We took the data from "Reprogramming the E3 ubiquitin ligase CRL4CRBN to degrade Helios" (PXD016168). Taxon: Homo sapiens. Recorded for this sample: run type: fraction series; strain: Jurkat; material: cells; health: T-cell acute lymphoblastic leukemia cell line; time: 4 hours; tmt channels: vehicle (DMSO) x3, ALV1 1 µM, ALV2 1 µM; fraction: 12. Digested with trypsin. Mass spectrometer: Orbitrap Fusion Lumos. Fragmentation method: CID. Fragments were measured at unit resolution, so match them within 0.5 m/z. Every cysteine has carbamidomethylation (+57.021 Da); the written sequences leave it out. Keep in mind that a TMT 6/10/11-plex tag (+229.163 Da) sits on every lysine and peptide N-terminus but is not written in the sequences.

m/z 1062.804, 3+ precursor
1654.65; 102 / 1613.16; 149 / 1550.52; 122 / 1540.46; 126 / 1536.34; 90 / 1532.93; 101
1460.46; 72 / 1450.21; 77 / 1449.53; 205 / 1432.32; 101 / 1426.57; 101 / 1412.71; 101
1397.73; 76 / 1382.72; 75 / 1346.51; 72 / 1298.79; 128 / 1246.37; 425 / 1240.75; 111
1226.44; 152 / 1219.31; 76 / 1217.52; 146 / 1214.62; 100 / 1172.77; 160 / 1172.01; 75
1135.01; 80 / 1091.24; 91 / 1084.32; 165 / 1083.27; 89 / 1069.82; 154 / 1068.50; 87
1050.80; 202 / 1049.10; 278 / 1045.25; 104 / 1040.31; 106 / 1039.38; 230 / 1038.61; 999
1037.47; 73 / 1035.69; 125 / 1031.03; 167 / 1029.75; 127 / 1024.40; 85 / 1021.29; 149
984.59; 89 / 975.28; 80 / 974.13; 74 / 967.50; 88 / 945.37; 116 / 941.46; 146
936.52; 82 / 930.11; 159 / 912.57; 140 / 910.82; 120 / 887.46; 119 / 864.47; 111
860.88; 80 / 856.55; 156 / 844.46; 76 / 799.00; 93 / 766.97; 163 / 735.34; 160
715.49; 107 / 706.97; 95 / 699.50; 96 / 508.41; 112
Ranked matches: unassigned